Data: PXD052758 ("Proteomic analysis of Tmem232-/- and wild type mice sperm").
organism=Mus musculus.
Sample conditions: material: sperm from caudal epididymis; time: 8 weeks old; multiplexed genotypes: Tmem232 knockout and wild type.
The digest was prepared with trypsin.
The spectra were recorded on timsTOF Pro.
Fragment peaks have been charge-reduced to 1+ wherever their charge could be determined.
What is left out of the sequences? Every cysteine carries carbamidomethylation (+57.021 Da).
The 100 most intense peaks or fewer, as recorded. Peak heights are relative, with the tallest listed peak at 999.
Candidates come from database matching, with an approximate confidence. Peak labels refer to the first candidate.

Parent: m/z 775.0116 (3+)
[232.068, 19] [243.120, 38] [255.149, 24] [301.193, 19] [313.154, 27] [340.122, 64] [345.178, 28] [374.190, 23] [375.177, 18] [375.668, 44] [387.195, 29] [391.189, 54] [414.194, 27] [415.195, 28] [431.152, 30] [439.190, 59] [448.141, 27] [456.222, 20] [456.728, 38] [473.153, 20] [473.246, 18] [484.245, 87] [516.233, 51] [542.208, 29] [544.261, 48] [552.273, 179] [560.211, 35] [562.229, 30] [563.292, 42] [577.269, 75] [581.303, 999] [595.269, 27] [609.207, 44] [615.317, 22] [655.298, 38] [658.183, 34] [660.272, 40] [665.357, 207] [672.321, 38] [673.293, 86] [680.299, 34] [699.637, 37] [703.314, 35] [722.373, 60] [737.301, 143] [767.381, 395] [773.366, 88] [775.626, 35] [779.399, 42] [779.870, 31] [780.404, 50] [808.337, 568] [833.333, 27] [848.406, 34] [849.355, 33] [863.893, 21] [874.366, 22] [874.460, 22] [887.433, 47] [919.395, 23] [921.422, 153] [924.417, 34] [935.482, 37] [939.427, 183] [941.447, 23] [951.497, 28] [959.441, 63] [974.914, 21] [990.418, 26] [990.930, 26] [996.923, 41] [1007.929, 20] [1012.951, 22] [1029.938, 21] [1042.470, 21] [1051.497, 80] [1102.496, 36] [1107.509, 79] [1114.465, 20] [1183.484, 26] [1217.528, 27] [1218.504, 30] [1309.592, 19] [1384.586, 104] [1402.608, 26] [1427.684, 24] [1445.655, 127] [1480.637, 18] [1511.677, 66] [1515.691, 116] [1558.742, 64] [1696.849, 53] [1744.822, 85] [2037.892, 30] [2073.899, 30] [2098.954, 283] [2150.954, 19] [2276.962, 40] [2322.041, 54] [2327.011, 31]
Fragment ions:
- b3, 340.12
- y3, 391.19
- internal N(deam)GQI, 414.19
- b4, 439.19
- y8-H2O++, 516.23
- b5, 552.27
- y4, 577.27
- b6, 665.36
- b7, 722.37
- y5, 737.30
- b8, 779.40
- y6, 808.34
- y7, 921.42
- b9, 939.43
- b10, 1102.50
- b11, 1217.53
- y11, 1384.59
- b13, 1402.61
- b14, 1515.69
Best match: DSHVLLGGCYN(deam)GQIACWDTR (firm, 98%)
Monoisotopic mass: 2322.0158 Da; Source protein: Dynein axonemal intermediate chain 2 (Dnai2, A2AC93); Protein's organism: Mus musculus